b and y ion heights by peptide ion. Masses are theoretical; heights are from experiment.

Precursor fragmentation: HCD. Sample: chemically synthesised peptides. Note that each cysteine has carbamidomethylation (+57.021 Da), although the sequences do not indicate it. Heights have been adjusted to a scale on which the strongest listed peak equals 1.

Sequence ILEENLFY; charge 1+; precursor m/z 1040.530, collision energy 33
182.081:0.03 [y1];
227.175:0.64 [b2];
329.150:0.26 [y2];
356.218:0.43 [b3];
485.261:0.32 [b4];
599.304:1.00 [b5];
712.388:0.54 [b6];
859.456:0.05 [b7]

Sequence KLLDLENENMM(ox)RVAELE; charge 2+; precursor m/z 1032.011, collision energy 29
148.060:0.21 [y1];
242.186:0.33 [b2];
261.145:0.28 [y2];
355.270:0.56 [b3];
390.187:0.06 [y3];
461.224:0.05 [y4];
470.297:1.00 [b4];
560.293:0.04 [y5];
583.381:0.41 [b5];
712.424:0.43 [b6];
716.394:0.26 [y6];
752.368:0.22 [b12++];
797.366:0.10 [y13++];
801.903:0.28 [b13++];
826.467:0.14 [b7];
837.421:0.44 [b14++];
863.429:0.17 [y7];
901.942:0.85 [b15++];
911.422:0.05 [y15++];
955.509:0.19 [b8];
958.484:0.53 [b16++];
967.964:0.05 [y16++];
994.470:0.15 [y8];
1069.552:0.09 [b9];
1108.513:0.27 [y9];
1200.593:0.05 [b10];
1237.555:0.12 [y10];
1351.598:0.19 [y11];
1480.641:0.07 [y12]

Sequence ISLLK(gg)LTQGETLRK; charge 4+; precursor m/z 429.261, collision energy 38
147.113:0.07 [y1];
201.123:0.55 [b2];
259.176:0.09 [y4++];
303.214:0.12 [y2];
314.207:0.10 [b3];
323.698:0.01 [y5++];
352.208:0.05 [y6++];
416.238:0.04 [y7++];
416.298:0.18 [y3];
427.292:0.02 [b4];
466.762:0.13 [y8++];
517.346:0.54 [y4];
523.304:0.10 [y9++];
599.346:0.01 [b10++];
644.373:0.09 [y10++];
646.388:0.18 [y5];
669.429:0.03 [b5];
700.915:0.05 [y11++];
703.410:1.00 [y6];
831.468:0.31 [y7];
932.516:0.48 [y8];
1045.600:0.32 [y9];
1287.738:0.01 [y10]

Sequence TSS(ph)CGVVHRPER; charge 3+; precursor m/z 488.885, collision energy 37
175.119:0.41 [y1];
189.087:0.16 [b2];
279.161:0.06 [y4++];
347.691:0.28 [y5++];
397.225:0.51 [y6++];
401.214:0.35 [y3];
446.759:0.26 [y7++];
475.270:1.00 [y8++];
555.285:0.65 [y9++];
557.315:0.04 [y4];
694.374:0.04 [y5];
793.443:0.05 [y6]

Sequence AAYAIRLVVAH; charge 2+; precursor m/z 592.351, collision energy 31
143.081:0.04 [b2];
156.077:1.00 [y1];
227.114:0.41 [y2];
306.145:0.07 [b3];
326.182:0.12 [y3];
377.182:0.05 [b4];
380.229:0.02 [b7++];
425.251:0.02 [y4];
429.763:0.02 [b8++];
439.782:0.02 [y8++];
479.298:0.01 [b9++];
521.314:0.16 [y9++];
538.335:0.02 [y5];
556.832:0.06 [y10++];
646.367:0.03 [b6];
694.436:0.04 [y6];
759.451:0.05 [b7];
807.520:0.05 [y7];
858.520:0.17 [b8];
878.557:0.07 [y8];
957.588:0.29 [b9];
1028.625:0.59 [b10];
1041.620:0.05 [y9]

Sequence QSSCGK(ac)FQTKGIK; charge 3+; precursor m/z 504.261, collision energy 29
147.113:0.35 [y1];
216.098:0.08 [b2];
303.130:0.10 [b3];
317.218:0.14 [y3];
411.248:0.21 [y7++];
445.313:0.07 [y4];
496.300:0.14 [y8++];
524.811:1.00 [y9++];
546.361:0.16 [y5];
604.826:0.37 [y10++];
648.342:0.45 [y11++];
674.420:0.16 [y6];
682.835:0.06 [b12++];
691.858:0.20 [y12++];
821.488:0.33 [y7];
1048.615:0.03 [y9]

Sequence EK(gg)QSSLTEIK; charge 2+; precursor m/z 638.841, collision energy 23
147.113:0.24 [y1];
260.197:0.36 [y2];
372.188:0.38 [b2];
389.239:0.16 [y3];
490.287:0.24 [y4];
500.246:0.19 [b3];
574.320:0.17 [y9++];
587.278:0.05 [b4];
603.371:0.11 [y5];
690.403:0.25 [y6];
777.435:0.63 [y7];
787.394:0.07 [b6];
888.442:0.15 [b7];
905.494:1.00 [y8];
1017.485:0.18 [b8];
1130.569:0.15 [b9]

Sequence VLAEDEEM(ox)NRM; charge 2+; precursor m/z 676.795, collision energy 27
213.160:0.58 [b2];
284.197:0.17 [b3];
306.159:0.03 [y2];
413.239:0.05 [b4];
420.202:0.06 [y3];
470.679:0.02 [y7++];
528.266:0.03 [b5];
535.200:0.03 [y8++];
567.238:0.10 [y4];
570.718:0.13 [y9++];
602.269:0.04 [b10++];
627.260:0.12 [y10++];
657.309:0.01 [b6];
696.280:0.15 [y5];
786.352:0.01 [b7];
825.323:0.17 [y6];
940.350:0.41 [y7];
1069.392:0.37 [y8];
1140.430:1.00 [y9];
1253.514:0.07 [y10]

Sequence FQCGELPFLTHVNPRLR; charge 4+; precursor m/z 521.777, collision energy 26
175.119:0.01 [y1];
276.134:0.24 [b2];
331.530:0.02 [y8+++];
369.224:0.03 [y9+++];
377.738:0.02 [y6++];
436.165:0.05 [b3];
446.267:0.09 [y7++];
450.598:0.47 [y11+++];
488.293:0.08 [y12+++];
496.791:0.24 [y8++];
550.314:0.06 [y14+++];
553.333:0.25 [y9++];
603.658:0.40 [y15+++];
622.229:0.10 [b5];
626.867:0.21 [y10++];
646.344:0.02 [y16+++];
675.394:1.00 [y11++];
731.936:0.15 [y12++];
735.313:0.07 [b6];
796.457:0.06 [y13++];
824.968:0.05 [y14++];
979.434:0.02 [b8]

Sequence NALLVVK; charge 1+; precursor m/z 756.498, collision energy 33
147.113:0.10 [y1];
186.087:0.19 [b2];
246.181:0.14 [y2];
299.171:1.00 [b3];
345.250:0.22 [y3];
412.255:0.77 [b4];
458.334:0.17 [y4];
511.324:0.35 [b5];
571.418:0.06 [y5];
610.392:0.03 [b6];
642.455:0.02 [y6]